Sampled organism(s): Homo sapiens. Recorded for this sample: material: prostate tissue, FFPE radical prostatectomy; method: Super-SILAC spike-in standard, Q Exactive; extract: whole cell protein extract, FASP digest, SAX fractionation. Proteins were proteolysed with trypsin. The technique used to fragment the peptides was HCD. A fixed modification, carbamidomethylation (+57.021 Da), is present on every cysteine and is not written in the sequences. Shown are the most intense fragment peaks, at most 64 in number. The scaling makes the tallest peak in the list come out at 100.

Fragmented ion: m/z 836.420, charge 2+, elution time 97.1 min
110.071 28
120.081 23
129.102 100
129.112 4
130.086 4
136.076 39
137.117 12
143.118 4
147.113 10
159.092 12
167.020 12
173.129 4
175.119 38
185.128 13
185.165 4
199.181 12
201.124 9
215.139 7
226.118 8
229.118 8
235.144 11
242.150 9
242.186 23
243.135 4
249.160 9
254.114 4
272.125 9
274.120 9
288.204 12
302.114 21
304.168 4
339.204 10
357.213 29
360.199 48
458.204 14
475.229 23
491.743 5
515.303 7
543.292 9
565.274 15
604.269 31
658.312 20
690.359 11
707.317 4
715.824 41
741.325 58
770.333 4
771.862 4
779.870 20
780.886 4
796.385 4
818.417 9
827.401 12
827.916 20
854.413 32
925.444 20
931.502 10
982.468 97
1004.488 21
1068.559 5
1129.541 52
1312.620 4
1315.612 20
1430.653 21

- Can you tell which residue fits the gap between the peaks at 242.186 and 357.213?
  The interval measures 115.027 and matches aspartate (D), residue mass 115.027.

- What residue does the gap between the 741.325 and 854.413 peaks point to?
  A gap of 113.088 fits leucine or isoleucine (L/I), residue mass 113.084.

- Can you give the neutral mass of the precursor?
  It is 1670.825 Da, since (m/z − 1.00728) × 2 gives that value.

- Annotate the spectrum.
  y9 (982.468), y6 (741.325), y10 (1129.541), y3 (360.199), y12(2+) (715.824), y1 (175.119), y7 (854.413), y5 (604.269), b3 (357.213), Imm-H (110.071), y4 (475.229), Imm-F (120.081), b2 (242.186), y12 (1430.653), int DW (302.114), y11 (1315.612), y11(2+) (658.312), y13(2+) (779.870), y8 (925.444), y10(2+) (565.274), y4-17 (458.204), int AL (185.128), p-18(2+) (827.401), Imm-W (159.092), b5 (690.359), b3-18 (339.204), b8 (931.502), int GAL (242.150), b4 (543.292), b7 (818.417), int DW-28 (274.120), y9(2+) (491.743), b9 (1068.559), b11 (1312.620), Imm-R (129.112), y12-17(2+) (707.317)

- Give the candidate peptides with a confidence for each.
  {"LKDWFGALHEDANR": 0.99}

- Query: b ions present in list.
  b2, b3, b4, b5, b7, b8, b9 and b11.

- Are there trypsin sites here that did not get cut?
  The number of missed sites is 1: after K2.